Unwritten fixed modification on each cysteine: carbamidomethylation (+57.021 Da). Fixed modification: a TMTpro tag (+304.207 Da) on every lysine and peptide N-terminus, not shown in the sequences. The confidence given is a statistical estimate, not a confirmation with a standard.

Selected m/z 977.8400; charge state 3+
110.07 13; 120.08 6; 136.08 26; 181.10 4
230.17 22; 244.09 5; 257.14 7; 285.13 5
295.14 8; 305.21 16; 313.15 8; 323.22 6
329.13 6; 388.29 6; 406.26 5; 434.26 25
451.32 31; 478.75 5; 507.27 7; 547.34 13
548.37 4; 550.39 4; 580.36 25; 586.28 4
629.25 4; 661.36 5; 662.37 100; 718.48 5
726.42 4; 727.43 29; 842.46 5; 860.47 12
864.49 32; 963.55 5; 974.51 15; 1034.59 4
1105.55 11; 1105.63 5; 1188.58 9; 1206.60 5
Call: ELDPTNMTYITN[Deamidated]QAAVHFEK [fair] or ELDPTNMTYITNQ[Deamidated]AAVHFEK [speculative]
Protein match: Stress-induced-phosphoprotein 1 (Stip1, Q60864)
Residues: 253-272
Protein's organism: Mus musculus
Precursor neutral mass: 2930.498 Da
Fragment matches, assuming the first:
110.07 13 = immonium H; 120.08 6 = immonium F; 136.08 26 = immonium Y; 181.10 4 = unknown
230.17 22 = unknown; 244.09 5 = internal N[Deamidated]Q; 257.14 7 = internal HF-CO; 285.13 5 = internal HF
295.14 8 = internal PTN-H2O; 305.21 16 = whole tag; 313.15 8 = internal PTN; 323.22 6 = unknown
329.13 6 = unknown; 388.29 6 = unknown; 406.26 5 = a1+; 434.26 25 = b1+
451.32 31 = y1+; 478.75 5 = unknown; 507.27 7 = unknown; 547.34 13 = b2+
548.37 4 = unknown; 550.39 4 = unknown; 580.36 25 = y2+; 586.28 4 = unknown
629.25 4 = unknown; 661.36 5 = unknown; 662.37 100 = b3+; 718.48 5 = unknown
726.42 4 = unknown; 727.43 29 = y3+; 842.46 5 = b5-H2O+; 860.47 12 = b5+
864.49 32 = y4+; 963.55 5 = y5+; 974.51 15 = b6+; 1034.59 4 = y6+
1105.55 11 = b7+; 1105.63 5 = y7+; 1188.58 9 = b8-H2O+; 1206.60 5 = b8+

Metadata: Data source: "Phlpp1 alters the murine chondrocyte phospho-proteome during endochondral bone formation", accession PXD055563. Biological source: Mus musculus. Protease used: trypsin. Run on Orbitrap Fusion Lumos.